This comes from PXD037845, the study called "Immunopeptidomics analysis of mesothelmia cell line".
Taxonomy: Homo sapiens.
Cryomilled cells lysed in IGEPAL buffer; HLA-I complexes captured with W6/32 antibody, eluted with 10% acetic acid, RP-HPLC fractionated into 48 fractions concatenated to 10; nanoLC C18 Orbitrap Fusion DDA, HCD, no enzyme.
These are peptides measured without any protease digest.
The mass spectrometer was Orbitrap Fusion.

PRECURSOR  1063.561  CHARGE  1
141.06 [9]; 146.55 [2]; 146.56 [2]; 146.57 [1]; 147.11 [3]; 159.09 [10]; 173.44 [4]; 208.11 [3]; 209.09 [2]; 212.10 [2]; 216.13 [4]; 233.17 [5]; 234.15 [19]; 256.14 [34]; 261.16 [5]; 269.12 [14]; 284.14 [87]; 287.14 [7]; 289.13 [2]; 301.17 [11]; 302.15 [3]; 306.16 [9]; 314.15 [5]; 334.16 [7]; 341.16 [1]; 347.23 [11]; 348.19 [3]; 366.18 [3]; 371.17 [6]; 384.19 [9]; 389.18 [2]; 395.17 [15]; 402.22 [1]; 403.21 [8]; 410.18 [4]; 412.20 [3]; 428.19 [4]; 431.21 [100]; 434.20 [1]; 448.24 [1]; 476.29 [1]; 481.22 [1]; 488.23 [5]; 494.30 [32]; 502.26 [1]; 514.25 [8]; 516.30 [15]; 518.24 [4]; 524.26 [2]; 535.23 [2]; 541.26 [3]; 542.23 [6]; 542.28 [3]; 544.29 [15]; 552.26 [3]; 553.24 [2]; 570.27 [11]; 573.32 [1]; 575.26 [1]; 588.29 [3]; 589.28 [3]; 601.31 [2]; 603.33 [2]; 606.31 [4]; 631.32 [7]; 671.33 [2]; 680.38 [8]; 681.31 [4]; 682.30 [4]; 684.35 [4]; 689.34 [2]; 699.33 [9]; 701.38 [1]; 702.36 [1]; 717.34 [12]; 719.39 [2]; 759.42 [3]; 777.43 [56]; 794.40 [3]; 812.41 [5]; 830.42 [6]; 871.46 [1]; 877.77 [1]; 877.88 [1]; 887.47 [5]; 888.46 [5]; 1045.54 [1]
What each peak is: y1 (147.11) | imm W (159.09) | y2-H2O (216.13) | y2 (234.15) | b3 (287.14) | y3 (347.23) | internal FIS (348.19) | b4-H2O (366.18) | b4 (384.19) | internal QPW (412.20) | internal PWF (431.21) | y4-H2O (476.29) | y4 (494.30) | a5 (542.28) | internal PWFI (544.29) | b5-H2O (552.26) | b5-NH3 (553.24) | b5 (570.27) | internal PWFIS (631.32) | y5 (680.38) | a6 (689.34) | b6-H2O (699.33) | b6 (717.34) | y6-H2O (759.42) | y6 (777.43) | b7-H2O (812.41) | b7 (830.42) | y7-H2O (887.47) | y7-NH3 (888.46) | precursor-H2O (1045.54)
Peptide: GTQPWFISK, almost certain
Mods: none
Chemical formula: C51H74N12O13
Theoretical neutral mass: 1062.5498 Da
Matched intensity: 51%
Cleavages seen: 6 of 8
Taxon: Homo sapiens
Precursor neutral mass: 1062.554 Da